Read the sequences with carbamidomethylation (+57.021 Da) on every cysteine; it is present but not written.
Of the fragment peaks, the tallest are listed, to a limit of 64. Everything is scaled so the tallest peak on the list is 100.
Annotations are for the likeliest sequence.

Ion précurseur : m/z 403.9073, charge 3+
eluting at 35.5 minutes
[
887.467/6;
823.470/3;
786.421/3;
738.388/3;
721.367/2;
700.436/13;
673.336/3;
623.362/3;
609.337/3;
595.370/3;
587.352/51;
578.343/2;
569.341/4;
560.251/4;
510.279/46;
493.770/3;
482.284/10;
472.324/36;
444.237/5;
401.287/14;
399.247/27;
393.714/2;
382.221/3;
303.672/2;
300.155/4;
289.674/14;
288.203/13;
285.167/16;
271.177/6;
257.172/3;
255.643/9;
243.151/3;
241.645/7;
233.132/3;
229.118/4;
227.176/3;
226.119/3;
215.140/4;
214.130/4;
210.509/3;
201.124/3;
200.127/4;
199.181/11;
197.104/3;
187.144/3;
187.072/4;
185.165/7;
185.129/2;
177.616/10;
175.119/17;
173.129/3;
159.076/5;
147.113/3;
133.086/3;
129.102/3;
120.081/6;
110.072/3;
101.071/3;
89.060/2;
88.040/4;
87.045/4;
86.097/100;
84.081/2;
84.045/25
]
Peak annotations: Q-17 immonium (84.045) | L/I immonium (86.097) | D immonium (88.040) | Q immonium (101.071) | int(DA-28) (159.076) | y1 (175.119) | int(AL) (185.129) | int(DA) (187.072) | b2-17 (197.104) | int(ID-28) (201.124) | b2 (214.130) | int(PQ) (226.119) | int(ID) (229.118) | b5^2 (255.643) | a3 (257.172) | y2-17 (271.177) | b3 (285.167) | y2 (288.203) | int(IDA) (300.155) | b6-17^2 (303.672) | b4 (382.221) | y3 (401.287) | y4 (472.324) | a5 (482.284) | b5 (510.279) | y5-18 (569.341) | y5 (587.352) | a6 (595.370) | b6 (623.362) | y6 (700.436) | b7-17 (721.367) | b7 (738.388)
Sequences that fit:
1) GRAPQIDALLR	confident, 99%
Modifications: none; Precursor error: +0.9 ppm; Intensity explained: 72%; Backbone bonds with an ion: 9 of 10; Residues the ladder does not order: G1-R2
Likely also present: ILVTLLHEM(+15.99)K (3+), giving y1 (147.113) | b2 (227.176) | y4 (560.251) | y5 (673.336) | y6 (786.421) | y7 (887.467)

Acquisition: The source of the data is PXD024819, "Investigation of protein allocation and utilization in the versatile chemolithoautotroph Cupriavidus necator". Sample species: Cupriavidus necator H16. Experimental condition: strain: H16 (DSM 428); genome: GCA_000009285.2; material: whole cells; setting: chemostat steady state; medium: minimal medium, ammonium limitation (fructose carbon source); dilution rate: 0.25 per hour. Peptides were produced with trypsin as the protease. Spectra from Q Exactive HF, fragmentation method HCD.